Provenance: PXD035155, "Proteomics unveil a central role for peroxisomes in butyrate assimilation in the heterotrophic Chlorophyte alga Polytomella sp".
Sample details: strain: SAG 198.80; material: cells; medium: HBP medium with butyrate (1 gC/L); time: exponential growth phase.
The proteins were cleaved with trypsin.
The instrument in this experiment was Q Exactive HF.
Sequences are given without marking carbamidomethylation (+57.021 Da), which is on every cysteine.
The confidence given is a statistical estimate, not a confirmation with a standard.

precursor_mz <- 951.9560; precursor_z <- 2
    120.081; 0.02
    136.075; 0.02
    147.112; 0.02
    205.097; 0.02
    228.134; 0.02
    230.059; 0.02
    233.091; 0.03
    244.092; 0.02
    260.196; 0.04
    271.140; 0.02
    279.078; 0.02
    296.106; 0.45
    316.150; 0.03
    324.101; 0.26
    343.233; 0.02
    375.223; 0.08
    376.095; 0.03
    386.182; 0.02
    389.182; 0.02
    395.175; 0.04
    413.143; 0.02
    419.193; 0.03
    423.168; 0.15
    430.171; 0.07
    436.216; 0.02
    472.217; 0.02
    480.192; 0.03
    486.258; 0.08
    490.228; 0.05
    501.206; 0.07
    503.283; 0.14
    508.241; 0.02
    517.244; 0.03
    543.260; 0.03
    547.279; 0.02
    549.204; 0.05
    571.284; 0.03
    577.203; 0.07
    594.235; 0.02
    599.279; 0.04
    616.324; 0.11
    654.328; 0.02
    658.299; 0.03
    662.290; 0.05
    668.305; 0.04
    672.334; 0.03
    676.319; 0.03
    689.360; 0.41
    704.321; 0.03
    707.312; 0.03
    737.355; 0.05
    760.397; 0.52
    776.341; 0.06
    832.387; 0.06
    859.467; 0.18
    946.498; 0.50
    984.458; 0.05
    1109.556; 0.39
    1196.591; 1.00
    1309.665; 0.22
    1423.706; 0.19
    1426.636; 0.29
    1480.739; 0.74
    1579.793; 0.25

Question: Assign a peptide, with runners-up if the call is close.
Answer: CYVGNLSYSVAWQDLK - 99%

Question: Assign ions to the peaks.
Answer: 136.075 (immonium Y), 147.112 (y1), 228.134 (int. NL), 244.092 (int. QD), 260.196 (y2), 271.140 (int. VGN), 296.106 (a2), 324.101 (b2), 375.223 (y3), 386.182 (int. AWQ), 395.175 (a3), 423.168 (b3), 430.171 (int. WQD), 480.192 (b4), 486.258 (y4-NH3), 501.206 (int. AWQD), 503.283 (y4), 577.203 (b5-NH3), 594.235 (b5), 672.334 (y5-NH3), 689.360 (y5), 707.312 (b6), 760.397 (y6), 776.341 (b7-H2O), 859.467 (y7), 946.498 (y8), 1109.556 (y9), 1196.591 (y10), 1309.665 (y11), 1423.706 (y12), 1480.739 (y13)

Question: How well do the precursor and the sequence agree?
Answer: From the calculated m/z, 951.9564, an error of -0.4 ppm follows.

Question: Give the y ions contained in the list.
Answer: y1, y2, y3, y4, y5, y6, y7, y8, y9, y10, y11, y12 and y13.

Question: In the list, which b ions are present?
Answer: b2, b3, b4, b5 and b6.

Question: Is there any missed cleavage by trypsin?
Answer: Missed cleavages: none.